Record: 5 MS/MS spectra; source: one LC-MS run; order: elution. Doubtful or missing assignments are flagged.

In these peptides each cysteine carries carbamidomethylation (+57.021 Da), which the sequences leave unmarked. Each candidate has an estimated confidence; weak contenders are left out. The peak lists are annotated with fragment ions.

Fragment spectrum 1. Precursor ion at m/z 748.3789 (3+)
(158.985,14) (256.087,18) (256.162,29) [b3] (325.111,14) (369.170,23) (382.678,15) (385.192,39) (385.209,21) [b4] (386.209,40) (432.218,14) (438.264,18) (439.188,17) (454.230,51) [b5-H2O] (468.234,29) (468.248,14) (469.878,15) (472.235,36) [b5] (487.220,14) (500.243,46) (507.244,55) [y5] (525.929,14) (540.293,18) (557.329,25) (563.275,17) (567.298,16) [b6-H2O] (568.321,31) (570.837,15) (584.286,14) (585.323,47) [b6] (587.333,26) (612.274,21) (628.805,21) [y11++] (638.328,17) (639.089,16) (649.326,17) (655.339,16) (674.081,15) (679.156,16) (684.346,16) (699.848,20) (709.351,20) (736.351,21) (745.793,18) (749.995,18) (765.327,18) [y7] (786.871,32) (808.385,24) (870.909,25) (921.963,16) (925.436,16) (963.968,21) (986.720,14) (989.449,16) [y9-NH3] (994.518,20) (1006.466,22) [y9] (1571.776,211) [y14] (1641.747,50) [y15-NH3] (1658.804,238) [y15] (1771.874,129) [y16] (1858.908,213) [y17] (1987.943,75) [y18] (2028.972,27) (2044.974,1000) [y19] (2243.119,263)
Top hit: VVGESLSPAFHLQLEESTGSR
Conf.: 0.99
PTMs: none
Bond coverage: 10 of 20
Order not shown by the fragments: P8-F10, H11-L12, Q13-L14, S17-R21

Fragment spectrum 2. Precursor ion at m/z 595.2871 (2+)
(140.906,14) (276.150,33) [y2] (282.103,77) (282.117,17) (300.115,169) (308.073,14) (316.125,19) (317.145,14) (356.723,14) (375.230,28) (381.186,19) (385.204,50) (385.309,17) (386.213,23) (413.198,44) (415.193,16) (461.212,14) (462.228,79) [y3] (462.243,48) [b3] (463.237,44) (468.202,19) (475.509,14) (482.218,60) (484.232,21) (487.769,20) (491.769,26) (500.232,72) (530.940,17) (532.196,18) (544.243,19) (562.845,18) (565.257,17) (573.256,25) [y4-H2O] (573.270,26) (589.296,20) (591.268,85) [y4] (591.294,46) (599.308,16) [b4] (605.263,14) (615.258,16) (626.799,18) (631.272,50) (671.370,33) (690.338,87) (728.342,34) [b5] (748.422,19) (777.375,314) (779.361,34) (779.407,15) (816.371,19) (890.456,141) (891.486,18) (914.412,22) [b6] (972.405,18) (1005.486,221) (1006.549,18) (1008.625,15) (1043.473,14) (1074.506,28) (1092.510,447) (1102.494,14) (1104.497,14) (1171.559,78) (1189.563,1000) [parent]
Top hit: FWKHEWEK
Conf.: 0.90
PTMs: none
Bond coverage: 4 of 7
Order not shown by the fragments: F1-K3, E7-K8

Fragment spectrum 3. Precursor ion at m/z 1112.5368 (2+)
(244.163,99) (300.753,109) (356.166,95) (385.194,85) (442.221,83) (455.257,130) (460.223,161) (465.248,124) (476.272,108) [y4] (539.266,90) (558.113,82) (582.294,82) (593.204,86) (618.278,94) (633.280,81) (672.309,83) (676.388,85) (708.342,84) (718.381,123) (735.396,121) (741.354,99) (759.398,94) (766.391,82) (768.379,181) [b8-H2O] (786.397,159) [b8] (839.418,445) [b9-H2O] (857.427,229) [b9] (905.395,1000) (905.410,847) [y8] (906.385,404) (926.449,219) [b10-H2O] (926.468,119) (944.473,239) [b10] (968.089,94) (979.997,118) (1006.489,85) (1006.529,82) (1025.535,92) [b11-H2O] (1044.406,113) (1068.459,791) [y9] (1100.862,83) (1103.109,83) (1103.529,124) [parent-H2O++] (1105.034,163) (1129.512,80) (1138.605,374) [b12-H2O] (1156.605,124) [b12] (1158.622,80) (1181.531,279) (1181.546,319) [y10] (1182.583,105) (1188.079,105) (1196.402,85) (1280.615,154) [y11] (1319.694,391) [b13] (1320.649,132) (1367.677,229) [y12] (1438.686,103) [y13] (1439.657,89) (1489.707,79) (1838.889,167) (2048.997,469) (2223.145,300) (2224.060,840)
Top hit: SVNSLDGLASVLYPGCDTLDK
Conf.: 0.90
PTMs: only the fixed ones
Bond coverage: 7 of 20
Order not shown by the fragments: S1-L8, P14-D17, T18-K21

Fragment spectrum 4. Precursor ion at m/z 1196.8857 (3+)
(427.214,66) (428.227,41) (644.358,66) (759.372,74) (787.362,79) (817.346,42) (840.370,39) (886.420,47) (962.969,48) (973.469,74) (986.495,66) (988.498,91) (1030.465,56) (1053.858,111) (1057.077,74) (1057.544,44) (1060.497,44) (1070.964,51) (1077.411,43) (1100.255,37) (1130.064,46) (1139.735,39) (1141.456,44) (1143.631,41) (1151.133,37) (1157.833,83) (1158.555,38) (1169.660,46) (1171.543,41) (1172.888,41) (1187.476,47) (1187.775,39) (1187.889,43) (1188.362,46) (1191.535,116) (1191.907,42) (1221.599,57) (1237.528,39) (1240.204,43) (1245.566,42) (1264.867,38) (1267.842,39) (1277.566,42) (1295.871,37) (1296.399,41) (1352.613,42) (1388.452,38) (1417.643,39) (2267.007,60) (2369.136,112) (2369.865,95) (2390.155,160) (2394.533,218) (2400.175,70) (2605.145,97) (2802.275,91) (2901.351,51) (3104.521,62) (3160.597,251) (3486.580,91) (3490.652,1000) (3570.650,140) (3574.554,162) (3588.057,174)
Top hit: unknown

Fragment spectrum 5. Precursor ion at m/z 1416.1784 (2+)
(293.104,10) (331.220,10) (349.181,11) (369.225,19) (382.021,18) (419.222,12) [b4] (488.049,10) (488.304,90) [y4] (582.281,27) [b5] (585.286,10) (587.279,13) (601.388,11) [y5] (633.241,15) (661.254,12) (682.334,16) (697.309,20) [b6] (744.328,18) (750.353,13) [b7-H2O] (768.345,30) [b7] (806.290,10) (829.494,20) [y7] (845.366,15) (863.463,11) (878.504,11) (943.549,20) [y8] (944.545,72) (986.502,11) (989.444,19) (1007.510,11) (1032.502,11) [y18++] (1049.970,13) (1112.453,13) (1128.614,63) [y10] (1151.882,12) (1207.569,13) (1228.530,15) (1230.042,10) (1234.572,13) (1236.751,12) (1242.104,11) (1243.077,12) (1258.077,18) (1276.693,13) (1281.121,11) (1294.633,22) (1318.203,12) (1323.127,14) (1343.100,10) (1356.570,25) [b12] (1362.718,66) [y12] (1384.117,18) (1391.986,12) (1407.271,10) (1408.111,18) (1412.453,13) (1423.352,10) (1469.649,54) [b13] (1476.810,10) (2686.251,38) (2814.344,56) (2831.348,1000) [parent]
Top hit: ALYAYDAQDTDELSFNANDIIDIIK
Conf.: 0.90
PTMs: none
Bond coverage: 11 of 24
Order not shown by the fragments: A1-A4, Q8-E12, S14-F15, N16-A17, D19-I20, D22-K25

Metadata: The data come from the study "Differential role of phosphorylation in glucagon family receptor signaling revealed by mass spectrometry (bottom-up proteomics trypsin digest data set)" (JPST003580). Sample from Homo sapiens. The sample: strain: FreeStyle 293-F; material: cells; treatment: vehicle (DMSO); time: 10 min. The protease used was trypsin.